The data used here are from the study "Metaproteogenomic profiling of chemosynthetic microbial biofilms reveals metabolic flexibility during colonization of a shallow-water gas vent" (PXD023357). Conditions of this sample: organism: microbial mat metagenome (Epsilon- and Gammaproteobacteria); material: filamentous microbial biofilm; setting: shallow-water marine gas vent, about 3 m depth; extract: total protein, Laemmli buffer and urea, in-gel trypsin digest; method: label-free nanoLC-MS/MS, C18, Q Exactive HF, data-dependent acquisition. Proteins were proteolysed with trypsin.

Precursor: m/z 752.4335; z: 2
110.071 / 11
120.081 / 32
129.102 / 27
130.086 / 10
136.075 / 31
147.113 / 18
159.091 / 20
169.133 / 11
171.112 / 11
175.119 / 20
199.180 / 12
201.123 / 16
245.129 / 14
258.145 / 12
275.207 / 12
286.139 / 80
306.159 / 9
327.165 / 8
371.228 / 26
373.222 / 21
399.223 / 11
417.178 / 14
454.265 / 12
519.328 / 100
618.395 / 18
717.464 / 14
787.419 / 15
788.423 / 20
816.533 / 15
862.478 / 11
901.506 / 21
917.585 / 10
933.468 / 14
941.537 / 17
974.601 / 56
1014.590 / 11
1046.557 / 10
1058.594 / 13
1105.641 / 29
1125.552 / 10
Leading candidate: IGDLMGTVVVPFKK
Match probability: 0.99
Modifications: none; Elemental formula: C70H118N16O18S; Monoisotopic mass: 1502.8531 Da; Bond coverage: 11 of 13; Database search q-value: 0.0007; Observed mass: 1502.852 Da; Residues whose order the peaks leave open: I1-G2, P11-F12
Fragment assignments:
ion	m/z
imm. F	120.08
y1-H2O	129.10
y1-NH3	130.09
y1	147.11
b2	171.11
internal TV	201.12
internal LM	245.13
a3	258.15
y2	275.21
b3	286.14
a4	371.23
internal PFK	373.22
b4	399.22
internal GDLM	417.18
y4	519.33
y5	618.40
y6	717.46
y7	816.53
y8	917.59
y9	974.60
y10	1105.64